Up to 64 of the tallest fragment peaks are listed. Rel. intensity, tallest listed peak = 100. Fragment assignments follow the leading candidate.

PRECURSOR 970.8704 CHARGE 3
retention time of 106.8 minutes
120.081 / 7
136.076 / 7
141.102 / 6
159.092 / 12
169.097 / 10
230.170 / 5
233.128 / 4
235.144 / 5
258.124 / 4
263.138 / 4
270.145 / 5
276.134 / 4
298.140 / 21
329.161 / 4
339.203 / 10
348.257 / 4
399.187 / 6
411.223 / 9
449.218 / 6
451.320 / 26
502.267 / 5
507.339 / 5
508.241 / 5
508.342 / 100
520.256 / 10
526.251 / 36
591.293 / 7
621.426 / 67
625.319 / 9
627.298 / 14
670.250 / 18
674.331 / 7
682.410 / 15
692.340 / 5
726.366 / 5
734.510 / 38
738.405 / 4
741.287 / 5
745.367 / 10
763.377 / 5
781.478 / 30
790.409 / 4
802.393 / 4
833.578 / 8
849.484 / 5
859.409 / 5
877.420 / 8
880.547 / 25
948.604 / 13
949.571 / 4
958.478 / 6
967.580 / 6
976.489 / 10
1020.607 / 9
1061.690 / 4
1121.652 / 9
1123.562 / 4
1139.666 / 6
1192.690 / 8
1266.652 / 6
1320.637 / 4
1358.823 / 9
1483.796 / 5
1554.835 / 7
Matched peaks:
- y2, 508.34
- y3, 621.43
- y4, 734.51
- int. PAEID, 526.25
- y1, 451.32
- int. PAE, 298.14
- y6, 948.60
- imm(W), 159.09
- b10, 976.49
- int. PA, 169.10
- b7-H2O, 745.37
- b4, 520.26
- y10, 1358.82
- int. PAEIDV, 625.32
- int. PAEI, 411.22
- y5, 833.58
- b9, 877.42
- b6-H2O, 674.33
- b5, 591.29
- imm(F), 120.08
- imm(Y), 136.08
- int. PA-CO, 141.10
- int. TPAE, 399.19
- b3, 449.22
- b10-H2O, 958.48
- b9-H2O, 859.41
- int. TPA, 270.15
- b6, 692.34
- a2, 235.14
- b7, 763.38
- y7, 1061.69
- b13-H2O, 1320.64
- int. WA, 258.12
- int. WAA, 329.16
- b11, 1123.56
- b2, 263.14
- int. FQ, 276.13
- b8-H2O, 802.39
Putative peptide: YVWAATAGGVFQSITPAEIDVIIGK[+304.2071], 0.99
Modifications: a TMTpro tag on K25 | Chemical formula: C130[13C]7H213N29[15N]2O38 | Mass error: +1.0 ppm | Intensity explained: 69% | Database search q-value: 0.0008 | Source protein: Profilin-2 (Pfn2, Q9EPC6) | Neutral mass: 2909.589 Da | Residues the ladder does not order: Y1-V2, Q12-T15, P16-E18

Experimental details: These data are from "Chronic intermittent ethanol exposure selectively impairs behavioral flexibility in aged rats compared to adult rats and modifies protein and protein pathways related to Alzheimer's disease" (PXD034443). Source species: Rattus norvegicus. The digestion used trypsin. Acquisition instrument: Q Exactive HF.